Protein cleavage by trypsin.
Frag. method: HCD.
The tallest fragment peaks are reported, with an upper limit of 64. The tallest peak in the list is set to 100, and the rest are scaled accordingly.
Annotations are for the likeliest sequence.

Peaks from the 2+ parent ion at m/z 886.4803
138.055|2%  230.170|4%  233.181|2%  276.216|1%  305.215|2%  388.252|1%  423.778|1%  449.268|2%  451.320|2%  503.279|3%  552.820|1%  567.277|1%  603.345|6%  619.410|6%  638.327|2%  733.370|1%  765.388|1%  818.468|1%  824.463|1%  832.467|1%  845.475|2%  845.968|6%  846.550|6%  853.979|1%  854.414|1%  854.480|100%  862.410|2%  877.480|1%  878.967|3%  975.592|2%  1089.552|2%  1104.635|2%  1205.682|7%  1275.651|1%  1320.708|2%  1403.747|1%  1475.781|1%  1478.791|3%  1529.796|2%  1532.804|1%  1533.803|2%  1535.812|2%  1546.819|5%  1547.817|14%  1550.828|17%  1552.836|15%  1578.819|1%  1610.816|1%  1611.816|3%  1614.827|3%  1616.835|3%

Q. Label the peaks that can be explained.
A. y(1) +K(tmtpro) 451.320 | y(3) +PA 619.410 | y(5) +AR 846.550 | y(5)(2+) 423.778 | y(6) +E 975.592 | y(7) +E 1104.635 | y(7)(2+) 552.820 | y(8) +T 1205.682 | y(8)(2+) 603.345 | y(9) +D 1320.708 | b(2) +(tmtpro)-M(ox)D 567.277 | b(2)-CH4SO 503.279 | b(4)-CH4SO 733.370 | b(5)-CH4SO 862.410 | b(7)-CH4SO 1089.552 | prec-CH4SO(2+) 854.480 | prec-H2O(2+) 877.480 | tag ion 305.215

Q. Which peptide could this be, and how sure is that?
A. (tmtpro)-M(ox)DTEEARPAK(tmtpro)
Match confidence: firm, 99%

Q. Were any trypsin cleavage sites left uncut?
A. None were missed.